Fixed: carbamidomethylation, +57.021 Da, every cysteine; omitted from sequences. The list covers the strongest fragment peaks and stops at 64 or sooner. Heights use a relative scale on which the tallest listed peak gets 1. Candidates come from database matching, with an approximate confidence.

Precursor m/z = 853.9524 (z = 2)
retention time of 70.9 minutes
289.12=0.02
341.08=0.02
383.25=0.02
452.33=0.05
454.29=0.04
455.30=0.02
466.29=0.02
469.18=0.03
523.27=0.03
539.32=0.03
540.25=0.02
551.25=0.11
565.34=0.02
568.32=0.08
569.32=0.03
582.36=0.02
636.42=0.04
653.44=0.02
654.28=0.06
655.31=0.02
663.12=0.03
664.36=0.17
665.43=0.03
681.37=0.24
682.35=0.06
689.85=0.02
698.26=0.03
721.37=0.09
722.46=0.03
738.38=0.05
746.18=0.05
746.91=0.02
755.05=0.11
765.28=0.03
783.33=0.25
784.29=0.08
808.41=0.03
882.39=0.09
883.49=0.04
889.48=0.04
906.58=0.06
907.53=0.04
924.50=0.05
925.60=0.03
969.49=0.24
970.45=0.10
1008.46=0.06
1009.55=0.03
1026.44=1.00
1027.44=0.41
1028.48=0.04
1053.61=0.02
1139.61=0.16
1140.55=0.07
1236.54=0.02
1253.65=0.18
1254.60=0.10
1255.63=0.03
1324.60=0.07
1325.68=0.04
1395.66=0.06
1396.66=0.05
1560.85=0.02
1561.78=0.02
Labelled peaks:
289.12 y3+ +AAK
452.33 y4+ +Y
539.32 y5+ +S
654.28 y6+ +D
783.33 y7+ +E
882.39 y8+ +V
969.49 y9+ +S
1026.44 y10+ +G
1139.61 y11+ +I
1253.65 y12+ +N
1324.60 y13+ +A
1395.66 y14+ +A
755.05 y15++ +I
383.25 b4+
454.29 b5+ +A
568.32 b6+ +N
681.37 b7+ +I
738.38 b8+ +G
924.50 b10+ +SV
1053.61 b11+ +E
1255.63 b13+ +DS
1560.85 b16+ +YAA
765.28 y7-H2O+
1008.46 y10-H2O+
1236.54 y12-NH3+
551.25 b6-NH3+
664.36 b7-NH3+
721.37 b8-NH3+
808.41 b9-NH3+
906.58 b10-H2O+
653.44 a7+
569.32 b6+ isotope
655.31 y6+ isotope
665.43 b7-NH3+ isotope
682.35 b7+ isotope
722.46 b8-NH3+ isotope
784.29 y7+ isotope
883.49 y8+ isotope
925.60 b10+ isotope
970.45 y9+ isotope
1009.55 y10-H2O+ isotope
1027.44 y10+ isotope
1140.55 y11+ isotope
1254.60 y12+ isotope
1325.68 y13+ isotope
1396.66 y14+ isotope
1561.78 b16+ isotope
Proposed peptide: VVIAANIGSVEDSYAAK
Confidence: secure
PTMs: none; Elemental formula: C75H123N19O26; Calculated mass: 1705.8887 Da; Precursor error: +0.9 ppm; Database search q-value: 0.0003; Precursor neutral mass: 1705.890 Da; Order not fixed by the main ion series: none

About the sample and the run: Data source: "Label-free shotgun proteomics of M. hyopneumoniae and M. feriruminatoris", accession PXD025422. The study covers Mesomycoplasma hyopneumoniae 232 and Mycoplasma feriruminatoris. The sample: strain: 232; material: cells; medium: Hayflick medium without glucose with 0.5% sodium pyruvate; time: 48 h growth. Protease used: trypsin. Instrument: LTQ Orbitrap Velos, CID. Fragment tolerance: 0.5 m/z.